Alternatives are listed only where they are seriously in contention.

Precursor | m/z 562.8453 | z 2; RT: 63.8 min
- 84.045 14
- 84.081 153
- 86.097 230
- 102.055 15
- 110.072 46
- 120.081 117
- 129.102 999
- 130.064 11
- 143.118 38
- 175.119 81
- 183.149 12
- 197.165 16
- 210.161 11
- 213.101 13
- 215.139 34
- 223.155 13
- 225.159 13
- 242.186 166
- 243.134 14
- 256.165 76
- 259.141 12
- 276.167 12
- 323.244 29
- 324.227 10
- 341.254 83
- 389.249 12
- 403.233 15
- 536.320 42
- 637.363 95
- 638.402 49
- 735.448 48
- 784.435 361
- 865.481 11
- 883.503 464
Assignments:
  175.119 y1 +R
  276.167 y2 +T
  389.249 y3 +L
  536.320 y4 +F
  637.363 y5 +T
  784.435 y6 +F
  883.503 y7 +V
  242.186 b2 +LK
  341.254 b3 +V
  259.141 y2-NH3
  225.159 b2-NH3
  323.244 b3-H2O
  324.227 b3-NH3
  215.139 int. LT
  84.081 imm. K-NH3
  86.097 imm. L/I
  120.081 imm. F
Proposed peptides: {"LKVFTFLTR": "99%"}
PTMs: none
Formula: C55H89N13O12
Monoisotopic mass: 1123.6754 Da
Share of listed intensity explained: 58%
Bond coverage: 7 of 8
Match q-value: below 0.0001
Measured neutral mass: 1123.676 Da

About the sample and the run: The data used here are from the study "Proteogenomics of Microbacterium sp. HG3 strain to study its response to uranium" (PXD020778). The sample was prepared from Microbacterium sp. Proteolytic enzyme: trypsin. The mass spectrometer was Q Exactive HF.